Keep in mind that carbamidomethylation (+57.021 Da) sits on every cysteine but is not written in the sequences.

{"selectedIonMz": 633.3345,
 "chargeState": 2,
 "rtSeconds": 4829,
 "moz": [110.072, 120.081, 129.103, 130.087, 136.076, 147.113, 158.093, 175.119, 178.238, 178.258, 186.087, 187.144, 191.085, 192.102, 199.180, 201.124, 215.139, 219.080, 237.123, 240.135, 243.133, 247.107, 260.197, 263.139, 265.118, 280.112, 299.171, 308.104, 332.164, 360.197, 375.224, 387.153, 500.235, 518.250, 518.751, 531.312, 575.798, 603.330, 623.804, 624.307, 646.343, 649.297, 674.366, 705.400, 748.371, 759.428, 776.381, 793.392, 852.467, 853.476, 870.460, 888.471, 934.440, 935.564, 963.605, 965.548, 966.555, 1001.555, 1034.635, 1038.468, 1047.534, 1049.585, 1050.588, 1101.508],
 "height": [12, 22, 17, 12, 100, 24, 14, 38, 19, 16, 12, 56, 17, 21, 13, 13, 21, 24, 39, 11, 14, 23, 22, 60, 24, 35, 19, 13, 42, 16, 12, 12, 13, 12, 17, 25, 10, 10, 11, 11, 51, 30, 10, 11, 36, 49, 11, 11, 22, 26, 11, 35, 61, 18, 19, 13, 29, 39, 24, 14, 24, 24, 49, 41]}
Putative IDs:
- YTLELDGVDLK (prob. 0.99)
Precursor mass error: -0.5 ppm
Bonds covered: 8 of 10
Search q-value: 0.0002
Order not fixed by the main ion series: Y1-T2, G7-V8
Annotation: 129.103 = y1-H2O+ | 130.087 = y1-NH3+ | 136.076 = imm(Y) | 147.113 = y1+ | 237.123 = a2+ | 247.107 = b2-H2O+ | 260.197 = y2+ | 265.118 = b2+ | 360.197 = b3-H2O+ | 375.224 = y3+ | 387.153 = DGVD internal | 531.312 = y5+ | 646.343 = y6+ | 759.428 = y7+ | 870.460 = y8-H2O+ | 888.471 = y8+ | 1001.555 = y9+
Likely co-fragmented peptide: M(+15.99)ALWVMEVDR, 2+, precursor 633.31. Ions: 175.119 = y1+ | 219.080 = b2+ | 332.164 = b3+ | 649.297 = y5+ | 748.371 = y6+ | 1047.534 = y8+

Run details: organism=Moorella thermoacetica ATCC 39073. The sample: strain: ATCC 39073. The digesting enzyme was trypsin. The fragmentation method was HCD, and the measurements were made on Orbitrap Fusion Lumos.